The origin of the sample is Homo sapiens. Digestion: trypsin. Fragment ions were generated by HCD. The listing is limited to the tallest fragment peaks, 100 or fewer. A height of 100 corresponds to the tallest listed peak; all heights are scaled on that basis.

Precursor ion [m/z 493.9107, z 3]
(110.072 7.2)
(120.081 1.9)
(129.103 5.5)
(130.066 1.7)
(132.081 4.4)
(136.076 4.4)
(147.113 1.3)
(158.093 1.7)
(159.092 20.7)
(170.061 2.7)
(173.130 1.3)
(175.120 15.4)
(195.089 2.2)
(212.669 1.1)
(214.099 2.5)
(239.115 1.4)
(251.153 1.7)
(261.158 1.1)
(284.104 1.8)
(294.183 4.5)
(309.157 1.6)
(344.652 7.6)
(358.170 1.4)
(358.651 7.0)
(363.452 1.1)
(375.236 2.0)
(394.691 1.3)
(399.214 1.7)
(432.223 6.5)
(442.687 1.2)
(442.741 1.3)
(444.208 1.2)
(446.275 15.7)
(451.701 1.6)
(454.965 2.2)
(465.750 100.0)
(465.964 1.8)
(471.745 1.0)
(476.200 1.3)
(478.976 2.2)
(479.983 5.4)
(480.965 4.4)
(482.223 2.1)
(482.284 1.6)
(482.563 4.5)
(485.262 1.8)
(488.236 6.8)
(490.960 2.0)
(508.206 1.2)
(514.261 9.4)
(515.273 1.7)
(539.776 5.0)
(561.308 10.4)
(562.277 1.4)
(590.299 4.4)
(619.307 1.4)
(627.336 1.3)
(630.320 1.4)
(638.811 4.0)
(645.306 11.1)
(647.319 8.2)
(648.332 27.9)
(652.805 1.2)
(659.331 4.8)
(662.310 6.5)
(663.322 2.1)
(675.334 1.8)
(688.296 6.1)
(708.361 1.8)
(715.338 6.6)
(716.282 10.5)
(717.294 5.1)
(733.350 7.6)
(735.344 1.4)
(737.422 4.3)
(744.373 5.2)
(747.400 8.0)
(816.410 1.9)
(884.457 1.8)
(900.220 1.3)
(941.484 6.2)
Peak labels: -
Likeliest peptide: no peptide assigned